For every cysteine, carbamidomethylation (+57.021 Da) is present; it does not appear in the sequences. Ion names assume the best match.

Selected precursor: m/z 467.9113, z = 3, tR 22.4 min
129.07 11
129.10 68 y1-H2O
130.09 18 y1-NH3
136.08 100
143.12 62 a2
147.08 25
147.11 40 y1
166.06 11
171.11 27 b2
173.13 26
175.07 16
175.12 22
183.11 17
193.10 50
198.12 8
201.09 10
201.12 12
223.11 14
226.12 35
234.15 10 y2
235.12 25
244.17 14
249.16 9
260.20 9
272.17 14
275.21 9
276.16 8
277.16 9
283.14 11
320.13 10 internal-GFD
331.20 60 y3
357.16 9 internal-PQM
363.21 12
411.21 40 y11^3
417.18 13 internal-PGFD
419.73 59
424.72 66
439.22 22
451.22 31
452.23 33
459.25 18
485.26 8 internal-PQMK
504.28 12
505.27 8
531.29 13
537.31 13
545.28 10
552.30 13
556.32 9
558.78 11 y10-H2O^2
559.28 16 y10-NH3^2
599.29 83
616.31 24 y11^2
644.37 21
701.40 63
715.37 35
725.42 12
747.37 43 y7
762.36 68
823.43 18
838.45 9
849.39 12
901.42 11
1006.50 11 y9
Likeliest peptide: AVPQMKPGFDPSK (0.99)
PTMs: none
Elemental formula: C63H100N16O18S
Cleavage: one end was not made by the enzyme
Order taken from the database: A1-V2, P3-Q4, M5-K6, P7-D10

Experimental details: The sample analysed here came from Arabidopsis thaliana. Label-free proteomics of Arabidopsis seedlings overexpressing AtYchF1 or AtRPS7 in their respective knockdown mutant backgrounds. Lines expressing interaction-deficient mutant forms are included to assess the functional significance of the YchF1–RPS7 interaction, with Columbia wild type as a control. Sample details: material: whole seedlings; time: 11 days old. Proteolysis was carried out with trypsin. For these measurements the instrument was Orbitrap Fusion Lumos and fragmentation was done by HCD.